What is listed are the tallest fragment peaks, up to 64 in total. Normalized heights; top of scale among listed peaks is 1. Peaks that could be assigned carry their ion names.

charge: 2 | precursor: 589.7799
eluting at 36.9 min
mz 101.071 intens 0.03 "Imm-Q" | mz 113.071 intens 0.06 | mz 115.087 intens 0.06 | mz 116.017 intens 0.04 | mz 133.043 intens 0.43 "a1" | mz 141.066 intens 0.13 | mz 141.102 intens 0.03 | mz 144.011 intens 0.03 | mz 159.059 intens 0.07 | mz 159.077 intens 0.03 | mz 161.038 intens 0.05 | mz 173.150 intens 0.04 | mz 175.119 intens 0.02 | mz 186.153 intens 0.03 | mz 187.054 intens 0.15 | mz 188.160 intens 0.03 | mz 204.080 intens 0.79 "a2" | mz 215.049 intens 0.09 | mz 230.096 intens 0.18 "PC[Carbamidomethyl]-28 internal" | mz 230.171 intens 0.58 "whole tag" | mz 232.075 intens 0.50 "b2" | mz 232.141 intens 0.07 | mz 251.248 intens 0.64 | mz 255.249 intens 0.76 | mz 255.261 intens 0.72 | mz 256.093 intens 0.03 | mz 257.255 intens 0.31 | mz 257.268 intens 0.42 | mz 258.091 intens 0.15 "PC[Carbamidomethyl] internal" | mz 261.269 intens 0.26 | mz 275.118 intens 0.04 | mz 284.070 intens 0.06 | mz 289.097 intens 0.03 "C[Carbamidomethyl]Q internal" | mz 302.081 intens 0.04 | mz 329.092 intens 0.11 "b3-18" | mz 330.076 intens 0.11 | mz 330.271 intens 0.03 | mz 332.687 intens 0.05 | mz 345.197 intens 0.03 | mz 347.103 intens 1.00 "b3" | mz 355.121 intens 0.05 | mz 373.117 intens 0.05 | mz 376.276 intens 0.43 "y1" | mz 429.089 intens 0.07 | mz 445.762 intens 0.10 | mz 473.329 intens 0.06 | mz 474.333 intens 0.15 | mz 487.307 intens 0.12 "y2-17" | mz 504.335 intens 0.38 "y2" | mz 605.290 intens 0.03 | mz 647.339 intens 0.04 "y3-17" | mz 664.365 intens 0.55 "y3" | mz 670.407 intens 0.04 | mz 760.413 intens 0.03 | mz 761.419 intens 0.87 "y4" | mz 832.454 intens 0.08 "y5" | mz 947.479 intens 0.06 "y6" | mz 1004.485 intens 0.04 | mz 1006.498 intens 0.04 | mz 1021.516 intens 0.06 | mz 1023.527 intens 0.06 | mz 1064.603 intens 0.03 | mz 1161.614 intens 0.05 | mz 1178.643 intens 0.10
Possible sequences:
#1 C[Carbamidomethyl]ADAPC[Carbamidomethyl]QK[TMT6plex], probability 99%
Elemental formula: C44[13C]4H80N13[15N]O16S2
Calculated monoisotopic mass: 1177.5423 Da
Bonds covered: 6 of 7
Protein match: Dihydropyrimidine dehydrogenase [NADP(+)] (A0A3Q2ED11)
Protein's organism: Cyprinodon variegatus
Observed mass: 1177.545 Da

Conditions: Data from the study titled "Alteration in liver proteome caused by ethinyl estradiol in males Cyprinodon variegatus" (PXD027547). The biological source of the sample is Cyprinodon variegatus. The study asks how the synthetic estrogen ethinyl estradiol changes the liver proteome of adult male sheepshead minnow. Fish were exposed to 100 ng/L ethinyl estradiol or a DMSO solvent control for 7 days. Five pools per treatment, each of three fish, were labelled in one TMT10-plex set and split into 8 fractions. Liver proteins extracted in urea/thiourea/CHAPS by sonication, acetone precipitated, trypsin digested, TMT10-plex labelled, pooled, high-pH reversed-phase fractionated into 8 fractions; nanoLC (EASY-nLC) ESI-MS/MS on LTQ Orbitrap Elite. Conditions of this sample: run type: fraction series; material: liver; sex: male; TMT mix: 5 ethinyl estradiol 100 ng/L pools and 5 solvent control (DMSO) pools; time: 7 days exposure. The digesting enzyme was trypsin. The measurements were made on LTQ Orbitrap Elite.